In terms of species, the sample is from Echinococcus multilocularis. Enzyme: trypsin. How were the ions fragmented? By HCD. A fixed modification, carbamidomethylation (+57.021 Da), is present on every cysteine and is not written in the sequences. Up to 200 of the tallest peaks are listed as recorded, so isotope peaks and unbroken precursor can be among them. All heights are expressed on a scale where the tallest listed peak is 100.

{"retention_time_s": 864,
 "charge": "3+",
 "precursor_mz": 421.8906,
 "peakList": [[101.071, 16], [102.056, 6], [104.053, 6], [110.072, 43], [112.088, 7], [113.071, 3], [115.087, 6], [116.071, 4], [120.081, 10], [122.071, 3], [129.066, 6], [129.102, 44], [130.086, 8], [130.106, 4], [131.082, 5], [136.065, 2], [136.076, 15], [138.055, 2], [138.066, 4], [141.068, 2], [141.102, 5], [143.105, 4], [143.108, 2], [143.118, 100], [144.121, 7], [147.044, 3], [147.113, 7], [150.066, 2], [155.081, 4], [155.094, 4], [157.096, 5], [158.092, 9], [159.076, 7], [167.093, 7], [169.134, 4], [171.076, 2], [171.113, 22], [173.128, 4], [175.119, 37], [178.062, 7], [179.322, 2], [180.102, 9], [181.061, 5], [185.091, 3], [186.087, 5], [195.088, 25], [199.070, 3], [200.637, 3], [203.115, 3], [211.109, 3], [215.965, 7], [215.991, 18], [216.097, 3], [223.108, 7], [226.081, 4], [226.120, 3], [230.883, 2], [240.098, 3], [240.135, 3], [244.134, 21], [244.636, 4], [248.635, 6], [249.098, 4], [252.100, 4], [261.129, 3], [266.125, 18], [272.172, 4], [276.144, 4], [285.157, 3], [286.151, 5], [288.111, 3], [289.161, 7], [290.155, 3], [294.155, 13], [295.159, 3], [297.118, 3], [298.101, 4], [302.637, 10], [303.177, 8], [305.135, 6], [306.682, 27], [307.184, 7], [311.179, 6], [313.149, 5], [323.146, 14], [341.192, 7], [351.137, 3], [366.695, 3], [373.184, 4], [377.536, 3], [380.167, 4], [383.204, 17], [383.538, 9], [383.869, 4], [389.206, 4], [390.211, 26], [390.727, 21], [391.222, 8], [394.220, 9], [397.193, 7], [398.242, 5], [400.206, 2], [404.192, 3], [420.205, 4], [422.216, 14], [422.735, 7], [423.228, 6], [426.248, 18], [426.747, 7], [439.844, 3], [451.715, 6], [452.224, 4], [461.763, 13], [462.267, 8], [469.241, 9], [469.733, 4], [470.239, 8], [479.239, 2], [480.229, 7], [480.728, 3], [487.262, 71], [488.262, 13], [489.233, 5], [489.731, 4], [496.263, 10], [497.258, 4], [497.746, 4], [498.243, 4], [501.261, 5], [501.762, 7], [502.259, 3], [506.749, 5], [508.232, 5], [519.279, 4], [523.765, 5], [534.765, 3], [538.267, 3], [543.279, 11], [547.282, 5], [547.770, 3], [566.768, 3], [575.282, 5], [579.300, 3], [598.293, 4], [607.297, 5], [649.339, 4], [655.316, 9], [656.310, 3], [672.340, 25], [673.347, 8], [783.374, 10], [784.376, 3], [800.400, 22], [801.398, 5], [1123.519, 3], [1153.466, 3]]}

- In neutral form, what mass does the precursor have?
  1262.650 Da. Working: subtract the proton mass 1.00728 from the m/z, then multiply by 3.

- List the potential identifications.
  {"GLVGHQGQPSGAR": 0.99}

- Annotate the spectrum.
  175.119 (y(1)); 303.177 (y(3)); 390.211 (y(4)); 487.262 (y(5)); 244.134 (y(5)²⁺); 672.340 (y(7)); 800.400 (y(8)); 469.241 (y(9)²⁺); 497.746 (y(10)²⁺); 547.282 (y(11)²⁺); 171.113 (b(2)); 649.339 (b(7)); 389.206 (b(8)²⁺); 158.092 (y(1)-NH3); 286.151 (y(3)-NH3); 373.184 (y(4)-NH3); 598.293 (y(6)-NH3); 655.316 (y(7)-NH3); 783.374 (y(8)-NH3); 489.233 (y(10)-NH3²⁺); 538.267 (y(11)-H2O²⁺); 143.118 (a(2)); 129.066 (internal GA); 129.102 (internal VG-CO); 157.096 (internal VG); 167.093 (internal GH-CO); 185.091 (internal PS); 186.087 (internal QG); 195.088 (internal GH); 216.097 (internal SGA); 226.120 (internal QP); 266.125 (internal HQ); 294.155 (internal VGH); 313.149 (internal QPS); 323.146 (internal GHQ); 380.167 (internal GHQG); 422.216 (internal VGHQ); 101.071 (immonium Q); 110.072 (immonium H); 112.088 (immonium R-NH3); 130.106 (internal VG-CO+i); 144.121 (a(2)+i); 244.636 (y(5)²⁺+i); 295.159 (internal VGH+i); 488.262 (y(5)+i); 489.731 (y(10)-NH3²⁺+i); 498.243 (y(10)²⁺+i); 673.347 (y(7)+i); 784.376 (y(8)-NH3+i); 801.398 (y(8)+i)

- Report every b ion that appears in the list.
  b2, b7 and b8.